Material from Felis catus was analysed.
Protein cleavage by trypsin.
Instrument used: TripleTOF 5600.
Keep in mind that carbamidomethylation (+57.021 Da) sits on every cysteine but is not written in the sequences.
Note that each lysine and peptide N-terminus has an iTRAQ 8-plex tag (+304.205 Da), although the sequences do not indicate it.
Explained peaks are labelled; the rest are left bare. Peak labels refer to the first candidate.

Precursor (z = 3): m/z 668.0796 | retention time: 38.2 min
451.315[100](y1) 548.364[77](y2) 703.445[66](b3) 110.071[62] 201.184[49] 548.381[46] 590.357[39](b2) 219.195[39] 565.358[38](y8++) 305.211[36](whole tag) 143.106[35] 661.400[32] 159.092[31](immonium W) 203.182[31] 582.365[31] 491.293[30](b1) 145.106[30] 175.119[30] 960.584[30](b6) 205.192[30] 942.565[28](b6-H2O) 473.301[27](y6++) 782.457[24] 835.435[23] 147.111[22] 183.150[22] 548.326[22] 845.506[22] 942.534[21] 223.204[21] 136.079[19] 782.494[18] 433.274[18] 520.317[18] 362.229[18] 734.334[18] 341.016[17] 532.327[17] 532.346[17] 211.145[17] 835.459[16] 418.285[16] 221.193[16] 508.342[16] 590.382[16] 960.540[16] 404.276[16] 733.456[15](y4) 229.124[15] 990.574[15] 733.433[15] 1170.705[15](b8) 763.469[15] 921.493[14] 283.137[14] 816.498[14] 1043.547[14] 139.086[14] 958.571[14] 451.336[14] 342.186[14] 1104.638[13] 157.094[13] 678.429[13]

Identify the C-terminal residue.
Lysine (K).

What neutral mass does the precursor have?
Taking the proton mass 1.00728 off the m/z and then multiplying by 3 gives 2001.217 Da.

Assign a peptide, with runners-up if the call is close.
WVLIGSPLVGQPK
Chance of being right: 0.99

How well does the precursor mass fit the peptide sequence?
The m/z calculates to 668.0818, so the error is -3.3 ppm.

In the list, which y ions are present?
y1, y2, y4, y6 and y8.